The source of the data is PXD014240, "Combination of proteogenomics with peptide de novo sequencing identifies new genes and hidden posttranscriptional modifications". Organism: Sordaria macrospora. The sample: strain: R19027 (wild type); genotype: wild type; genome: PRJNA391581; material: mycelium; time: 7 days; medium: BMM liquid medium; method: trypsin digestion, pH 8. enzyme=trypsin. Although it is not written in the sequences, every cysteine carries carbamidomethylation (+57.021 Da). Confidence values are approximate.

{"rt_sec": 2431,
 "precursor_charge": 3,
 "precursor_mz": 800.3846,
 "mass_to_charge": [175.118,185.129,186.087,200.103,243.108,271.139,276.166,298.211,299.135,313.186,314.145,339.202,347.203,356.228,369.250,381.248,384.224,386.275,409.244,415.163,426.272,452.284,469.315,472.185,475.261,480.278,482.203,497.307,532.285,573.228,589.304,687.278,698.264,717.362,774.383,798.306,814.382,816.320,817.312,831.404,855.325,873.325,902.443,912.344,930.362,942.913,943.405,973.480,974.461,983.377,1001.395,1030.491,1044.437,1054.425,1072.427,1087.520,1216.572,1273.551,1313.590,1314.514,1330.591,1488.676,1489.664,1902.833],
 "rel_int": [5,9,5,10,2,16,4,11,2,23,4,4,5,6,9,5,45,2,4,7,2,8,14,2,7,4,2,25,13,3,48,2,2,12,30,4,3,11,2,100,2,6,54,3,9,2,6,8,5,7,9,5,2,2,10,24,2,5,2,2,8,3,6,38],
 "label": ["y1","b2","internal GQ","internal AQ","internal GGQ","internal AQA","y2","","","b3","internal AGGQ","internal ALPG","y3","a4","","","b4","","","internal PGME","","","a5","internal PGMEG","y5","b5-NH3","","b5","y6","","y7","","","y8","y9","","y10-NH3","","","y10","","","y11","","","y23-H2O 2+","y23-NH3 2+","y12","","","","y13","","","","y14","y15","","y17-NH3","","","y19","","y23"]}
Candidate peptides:
1) IAQALPGMEGTGGEGGAAGGQGGGAATR | 0.99
Modified residues: none
Theoretical neutral mass: 2398.1295 Da
Share of listed intensity explained: 79%
Bond coverage: 19 of 27
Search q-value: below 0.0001
From protein: Uncharacterized protein (SMACR_07167, A0A8S8ZQL1)
Taxon: Sordaria macrospora